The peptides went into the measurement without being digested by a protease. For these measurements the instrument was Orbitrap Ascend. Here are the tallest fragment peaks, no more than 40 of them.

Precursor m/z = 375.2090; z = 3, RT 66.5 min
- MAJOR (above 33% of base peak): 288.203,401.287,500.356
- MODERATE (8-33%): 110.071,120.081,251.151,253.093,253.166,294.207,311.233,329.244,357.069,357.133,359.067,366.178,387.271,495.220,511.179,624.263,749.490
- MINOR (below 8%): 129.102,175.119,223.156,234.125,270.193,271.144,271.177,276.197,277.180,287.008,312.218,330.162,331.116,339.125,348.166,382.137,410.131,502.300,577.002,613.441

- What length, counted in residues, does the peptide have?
  Number of residues: 9.

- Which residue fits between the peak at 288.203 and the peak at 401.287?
  Spacing 113.084 -> leucine or isoleucine (L/I), residue mass 113.084.

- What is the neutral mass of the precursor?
  From (m/z − 1.00728) × 3 we get 1122.605 Da.

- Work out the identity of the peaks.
  110.071 imm. H; 223.156 a2+; 251.151 b2+; 253.093 int(HD); 270.193 y2-H2O+; 271.177 y2-NH3+; 288.203 y2+; 348.166 b3-H2O+; 366.178 b3+; 382.137 int(HDE); 401.287 y3+; 495.220 b4+; 500.356 y4+; 511.179 int(HDEE); 624.263 b5+

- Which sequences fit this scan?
  - IHDEEVLRL 99%

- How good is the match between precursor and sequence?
  The theoretical value, m/z 375.2084, yields a relative error of +1.6 ppm.